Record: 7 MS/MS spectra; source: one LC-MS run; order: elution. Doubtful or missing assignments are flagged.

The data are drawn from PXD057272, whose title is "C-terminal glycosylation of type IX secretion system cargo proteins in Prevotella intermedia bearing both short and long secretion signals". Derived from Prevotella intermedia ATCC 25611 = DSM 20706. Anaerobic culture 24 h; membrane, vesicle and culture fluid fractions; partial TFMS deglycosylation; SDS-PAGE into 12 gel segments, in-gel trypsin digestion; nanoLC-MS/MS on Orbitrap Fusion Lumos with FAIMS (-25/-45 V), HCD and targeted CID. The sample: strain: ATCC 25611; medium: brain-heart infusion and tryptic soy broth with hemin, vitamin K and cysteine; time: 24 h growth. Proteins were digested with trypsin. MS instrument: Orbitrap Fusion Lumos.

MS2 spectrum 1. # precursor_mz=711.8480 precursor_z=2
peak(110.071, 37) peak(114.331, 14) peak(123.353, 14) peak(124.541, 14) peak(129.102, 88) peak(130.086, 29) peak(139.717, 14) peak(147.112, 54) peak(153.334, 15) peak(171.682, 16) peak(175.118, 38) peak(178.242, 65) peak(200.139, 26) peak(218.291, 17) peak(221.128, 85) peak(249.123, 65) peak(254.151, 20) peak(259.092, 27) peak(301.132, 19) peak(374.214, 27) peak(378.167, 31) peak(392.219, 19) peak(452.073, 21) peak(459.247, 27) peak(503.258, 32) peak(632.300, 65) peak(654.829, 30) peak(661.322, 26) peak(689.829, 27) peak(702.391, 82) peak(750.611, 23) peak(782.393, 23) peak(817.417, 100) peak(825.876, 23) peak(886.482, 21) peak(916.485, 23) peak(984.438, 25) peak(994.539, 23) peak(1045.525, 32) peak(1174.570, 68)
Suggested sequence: TFEEVK[Carbamidomethyl]EEQAR [0.75] or none of these [0.25]
Peak identities:
m/z 175.118: y1
m/z 221.128: a2
m/z 249.123: b2
m/z 259.092: int. EE
m/z 374.214: y3
m/z 378.167: b3
m/z 503.258: y4
m/z 632.300: y5
m/z 661.322: y10^2
m/z 817.417: y6
m/z 916.485: y7
m/z 1045.525: y8
m/z 1174.570: y9

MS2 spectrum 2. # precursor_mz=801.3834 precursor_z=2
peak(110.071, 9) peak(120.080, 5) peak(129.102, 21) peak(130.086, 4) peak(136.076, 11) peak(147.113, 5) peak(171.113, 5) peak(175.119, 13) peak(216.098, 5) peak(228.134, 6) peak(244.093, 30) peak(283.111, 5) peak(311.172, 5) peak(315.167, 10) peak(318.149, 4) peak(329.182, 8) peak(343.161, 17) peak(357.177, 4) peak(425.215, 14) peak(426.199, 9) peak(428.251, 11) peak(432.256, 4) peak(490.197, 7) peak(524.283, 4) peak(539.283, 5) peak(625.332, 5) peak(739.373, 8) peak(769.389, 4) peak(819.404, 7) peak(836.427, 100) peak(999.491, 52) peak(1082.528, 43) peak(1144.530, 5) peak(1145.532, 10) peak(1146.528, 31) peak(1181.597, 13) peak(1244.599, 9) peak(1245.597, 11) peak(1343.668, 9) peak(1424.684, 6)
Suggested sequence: IN[Deamidated]GAVM[Oxidation]YPNTVSYR [0.80] or none of these [0.20]
Peak identities:
m/z 136.076: Imm-Y
m/z 171.113: int. AV
m/z 175.119: y1
m/z 216.098: int. NT
m/z 228.134: int. GAV
m/z 244.093: int. N[Deamidated]GA
m/z 315.167: int. NTV
m/z 318.149: int. AVM[Oxidation]
m/z 329.182: a4
m/z 343.161: int. N[Deamidated]GAV
m/z 357.177: b4
m/z 425.215: y3
m/z 524.283: y4
m/z 539.283: b6-CH4SO
m/z 625.332: y5
m/z 739.373: y6
m/z 769.389: prec-CH4SO^2
m/z 819.404: y7-NH3
m/z 836.427: y7
m/z 999.491: y8
m/z 1082.528: y9-CH4SO
m/z 1146.528: y9
m/z 1181.597: y10-CH4SO
m/z 1245.597: y10
m/z 1424.684: y13-CH4SO

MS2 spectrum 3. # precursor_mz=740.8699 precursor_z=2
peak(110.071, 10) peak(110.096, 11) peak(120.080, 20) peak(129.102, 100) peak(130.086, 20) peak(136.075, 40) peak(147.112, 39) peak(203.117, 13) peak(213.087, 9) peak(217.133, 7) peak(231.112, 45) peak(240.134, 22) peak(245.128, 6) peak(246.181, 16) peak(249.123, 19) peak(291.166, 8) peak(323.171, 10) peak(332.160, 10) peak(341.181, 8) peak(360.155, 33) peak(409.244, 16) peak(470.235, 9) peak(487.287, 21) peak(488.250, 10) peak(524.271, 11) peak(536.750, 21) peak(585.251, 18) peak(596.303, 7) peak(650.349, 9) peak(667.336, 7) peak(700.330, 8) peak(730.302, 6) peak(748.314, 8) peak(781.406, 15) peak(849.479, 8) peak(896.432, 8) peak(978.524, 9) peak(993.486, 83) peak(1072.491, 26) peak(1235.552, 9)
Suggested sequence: [Delta:H(2)C(2)]-FGEKPDGTVDYVK [0.65] or none of these [0.35]
Peak identities:
m/z 120.080: Imm-F
m/z 129.102: y1-H2O
m/z 130.086: y1-NH3
m/z 136.075: Imm-Y
m/z 147.112: y1
m/z 203.117: a2
m/z 213.087: int. PD
m/z 231.112: b2
m/z 246.181: y2
m/z 332.160: a3
m/z 341.181: int. KPD
m/z 360.155: b3
m/z 409.244: y3
m/z 470.235: b4-H2O
m/z 488.250: b4
m/z 524.271: y4
m/z 536.750: b10^2
m/z 585.251: int. PDGTVD
m/z 700.330: b6
m/z 781.406: y7
m/z 896.432: y8
m/z 993.486: y9
m/z 1072.491: b10
m/z 1235.552: b11

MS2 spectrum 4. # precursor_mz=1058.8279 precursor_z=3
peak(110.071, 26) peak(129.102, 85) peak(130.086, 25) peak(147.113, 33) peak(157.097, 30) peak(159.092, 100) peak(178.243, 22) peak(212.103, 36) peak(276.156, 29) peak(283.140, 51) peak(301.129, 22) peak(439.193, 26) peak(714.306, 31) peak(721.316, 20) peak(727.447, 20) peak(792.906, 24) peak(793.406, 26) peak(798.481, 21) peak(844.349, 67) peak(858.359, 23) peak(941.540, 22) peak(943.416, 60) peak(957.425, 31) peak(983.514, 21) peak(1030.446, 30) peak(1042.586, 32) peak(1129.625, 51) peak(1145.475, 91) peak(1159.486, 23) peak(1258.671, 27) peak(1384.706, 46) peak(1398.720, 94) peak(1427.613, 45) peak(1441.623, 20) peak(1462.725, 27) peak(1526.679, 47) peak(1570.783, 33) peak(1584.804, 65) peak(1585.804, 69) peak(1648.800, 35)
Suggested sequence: GVEEEYHVSDPNAVWGM[Oxidation]ESTE[Methyl]ARPVVEK [0.85] or none of these [0.15]
Peak identities:
m/z 110.071: Imm-H
m/z 129.102: a2
m/z 130.086: y1-NH3
m/z 147.113: y1
m/z 157.097: b2
m/z 159.092: Imm-W
m/z 212.103: int. PN
m/z 276.156: y2
m/z 283.140: int. PNA
m/z 301.129: int. YH
m/z 439.193: int. HVSD
m/z 714.306: b13^2
m/z 727.447: y6
m/z 798.481: y7
m/z 844.349: b7
m/z 941.540: y8
m/z 943.416: b8
m/z 1030.446: b9
m/z 1042.586: y9
m/z 1129.625: y10
m/z 1145.475: b10
m/z 1258.671: y11
m/z 1398.720: y13-CH4SO
m/z 1427.613: b13
m/z 1462.725: y13
m/z 1526.679: b14
m/z 1584.804: y14-CH4SO
m/z 1585.804: y14-CH4SO isotope
m/z 1648.800: y14

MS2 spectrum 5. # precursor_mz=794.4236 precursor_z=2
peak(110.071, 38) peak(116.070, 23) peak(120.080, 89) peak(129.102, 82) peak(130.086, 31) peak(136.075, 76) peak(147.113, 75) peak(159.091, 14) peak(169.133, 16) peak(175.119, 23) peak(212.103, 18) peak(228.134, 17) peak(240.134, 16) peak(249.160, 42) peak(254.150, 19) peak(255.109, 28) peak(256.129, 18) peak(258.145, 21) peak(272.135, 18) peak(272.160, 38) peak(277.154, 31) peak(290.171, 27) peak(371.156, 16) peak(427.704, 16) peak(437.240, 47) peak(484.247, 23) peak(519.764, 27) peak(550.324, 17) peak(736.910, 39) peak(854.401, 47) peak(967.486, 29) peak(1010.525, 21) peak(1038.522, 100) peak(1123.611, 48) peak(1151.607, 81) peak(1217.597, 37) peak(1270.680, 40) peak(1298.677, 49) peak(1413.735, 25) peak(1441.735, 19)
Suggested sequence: DRPIEENLALFE[Methyl]K [0.90]
Peak identities:
m/z 120.080: Imm-F
m/z 129.102: y1-H2O
m/z 130.086: y1-NH3
m/z 147.113: y1
m/z 228.134: int. NL
m/z 255.109: b2-NH3
m/z 272.135: b2
m/z 272.160: y2-H2O
m/z 290.171: y2
m/z 427.704: b7^2
m/z 437.240: y3
m/z 484.247: b8^2
m/z 519.764: b9^2
m/z 550.324: y4
m/z 736.910: y12^2
m/z 854.401: b7
m/z 967.486: b8
m/z 1010.525: a9
m/z 1038.522: b9
m/z 1123.611: a10
m/z 1151.607: b10
m/z 1270.680: a11
m/z 1298.677: b11
m/z 1413.735: a12
m/z 1441.735: b12

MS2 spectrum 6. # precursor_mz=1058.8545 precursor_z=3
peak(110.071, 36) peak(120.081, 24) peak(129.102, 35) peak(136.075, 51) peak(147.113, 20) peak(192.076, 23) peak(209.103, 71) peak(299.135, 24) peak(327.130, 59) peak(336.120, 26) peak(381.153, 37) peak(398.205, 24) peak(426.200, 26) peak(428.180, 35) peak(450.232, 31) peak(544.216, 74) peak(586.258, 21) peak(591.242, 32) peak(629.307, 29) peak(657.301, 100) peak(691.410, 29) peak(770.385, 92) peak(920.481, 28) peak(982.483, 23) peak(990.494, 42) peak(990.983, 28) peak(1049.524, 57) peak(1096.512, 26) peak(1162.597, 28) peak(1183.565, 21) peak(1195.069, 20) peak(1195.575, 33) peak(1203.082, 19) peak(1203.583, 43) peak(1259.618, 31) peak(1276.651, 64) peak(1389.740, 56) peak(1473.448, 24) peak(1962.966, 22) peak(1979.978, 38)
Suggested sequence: AHGDYILPDNVP[Oxidation]SNEFLNLENDKISTSR [0.35] or none of these [0.65]
Peak identities:
m/z 110.071: Imm-H
m/z 120.081: Imm-F
m/z 136.075: Imm-Y
m/z 209.103: b2
m/z 327.130: int. PDN
m/z 336.120: int. GDY
m/z 381.153: b4
m/z 426.200: int. PDNV
m/z 450.232: y4
m/z 544.216: b5
m/z 591.242: int. P[Oxidation]SNEF
m/z 629.307: a6
m/z 657.301: b6
m/z 691.410: y6
m/z 770.385: b7
m/z 920.481: y8
m/z 990.494: y17^2
m/z 1049.524: y9
m/z 1096.512: b10
m/z 1162.597: y10
m/z 1195.575: b11
m/z 1203.082: y21^2
m/z 1203.583: y21^2 isotope
m/z 1259.618: y22^2
m/z 1276.651: y11
m/z 1389.740: y12
m/z 1962.966: y17-NH3
m/z 1979.978: y17

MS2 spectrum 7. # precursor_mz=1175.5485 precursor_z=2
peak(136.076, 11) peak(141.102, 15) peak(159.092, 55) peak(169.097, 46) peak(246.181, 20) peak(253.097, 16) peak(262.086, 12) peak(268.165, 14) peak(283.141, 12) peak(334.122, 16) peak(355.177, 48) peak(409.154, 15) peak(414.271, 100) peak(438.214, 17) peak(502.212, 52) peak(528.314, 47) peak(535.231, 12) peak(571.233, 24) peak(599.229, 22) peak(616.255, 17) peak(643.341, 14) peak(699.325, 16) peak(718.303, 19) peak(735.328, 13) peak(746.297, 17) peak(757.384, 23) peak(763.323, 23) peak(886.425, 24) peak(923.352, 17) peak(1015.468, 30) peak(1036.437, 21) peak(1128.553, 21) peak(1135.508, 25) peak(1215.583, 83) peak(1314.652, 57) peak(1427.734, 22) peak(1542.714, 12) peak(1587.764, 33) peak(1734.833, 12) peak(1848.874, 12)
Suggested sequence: PAWM[Oxidation]NFC[Carbamidomethyl]IVSLEENDNPAVK [0.95]
Peak identities:
m/z 141.102: a2
m/z 159.092: Imm-W
m/z 169.097: b2
m/z 246.181: y2
m/z 262.086: int. M[Oxidation]N
m/z 268.165: int. PAV
m/z 283.141: int. NPA
m/z 334.122: int. WM[Oxidation]
m/z 355.177: b3
m/z 409.154: int. M[Oxidation]NF
m/z 414.271: y4
m/z 438.214: b4-CH4SO
m/z 502.212: b4
m/z 528.314: y5
m/z 535.231: int. NFC[Carbamidomethyl]I
m/z 599.229: b5-NH3
m/z 616.255: b5
m/z 643.341: y6
m/z 699.325: b6-CH4SO
m/z 735.328: a6
m/z 746.297: b6-NH3
m/z 757.384: y7
m/z 763.323: b6
m/z 886.425: y8
m/z 923.352: b7
m/z 1015.468: y9
m/z 1036.437: b8
m/z 1128.553: y10
m/z 1135.508: b9
m/z 1215.583: y11
m/z 1314.652: y12
m/z 1427.734: y13
m/z 1587.764: y14
m/z 1734.833: y15
m/z 1848.874: y16